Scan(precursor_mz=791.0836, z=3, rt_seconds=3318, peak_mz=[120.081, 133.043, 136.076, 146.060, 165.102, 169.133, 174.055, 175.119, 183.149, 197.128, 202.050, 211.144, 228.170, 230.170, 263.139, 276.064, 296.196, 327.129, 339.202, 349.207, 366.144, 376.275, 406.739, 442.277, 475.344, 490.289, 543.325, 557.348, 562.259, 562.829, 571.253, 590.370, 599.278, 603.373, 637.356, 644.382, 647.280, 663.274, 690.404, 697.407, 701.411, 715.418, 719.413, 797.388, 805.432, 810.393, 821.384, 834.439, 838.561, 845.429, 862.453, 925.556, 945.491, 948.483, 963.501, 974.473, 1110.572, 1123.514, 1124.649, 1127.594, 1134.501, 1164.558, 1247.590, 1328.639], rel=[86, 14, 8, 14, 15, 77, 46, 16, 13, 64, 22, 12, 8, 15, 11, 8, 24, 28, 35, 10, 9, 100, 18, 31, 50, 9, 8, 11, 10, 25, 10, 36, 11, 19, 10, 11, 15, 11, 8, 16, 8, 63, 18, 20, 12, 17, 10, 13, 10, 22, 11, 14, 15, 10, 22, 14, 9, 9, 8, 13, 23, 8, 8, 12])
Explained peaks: immonium C(cam) (133.043); y(1) (175.119); cleaved tag (230.170); y(4) (442.277); y(5) (543.325); b(3) (557.348); b(4) (644.382); b(5)-18 (697.407); b(5) (715.418); y(8) (845.429); b(7) (925.556); y(9) (974.473); b(9) (1124.649); y(10) (1134.501); y(11) (1247.590)
Sequence: [TMT6plex]-DVLSAPLQALC[Carbamidomethyl]EGMNTPGLR [99%]
Mods: a TMT 6/10/11-plex tag on the N-terminus and carbamidomethylation on C11 | Elemental formula: C98[13C]4H172N27[15N]O32S2 | Precursor error: +2.2 ppm | Matched intensity: 21% | Cleavages seen: 11 of 19 | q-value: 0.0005 | Measured neutral mass: 2370.229 Da | Stretches of unproven order: D1-L3, P6-L7, Q8-A9, G13-N15, P17-L19

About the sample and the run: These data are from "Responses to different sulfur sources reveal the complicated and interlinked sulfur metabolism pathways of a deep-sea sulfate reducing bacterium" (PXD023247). The sample was obtained from Oceanidesulfovibrio marinus. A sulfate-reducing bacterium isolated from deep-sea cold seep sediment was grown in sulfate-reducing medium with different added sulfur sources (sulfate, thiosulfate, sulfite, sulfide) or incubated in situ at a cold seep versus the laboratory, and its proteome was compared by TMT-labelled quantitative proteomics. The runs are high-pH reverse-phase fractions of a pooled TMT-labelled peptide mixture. The sample: run type: fraction series; strain: CS1; material: cells. The enzyme used for digestion was trypsin. Setup: Q Exactive Plus, HCD.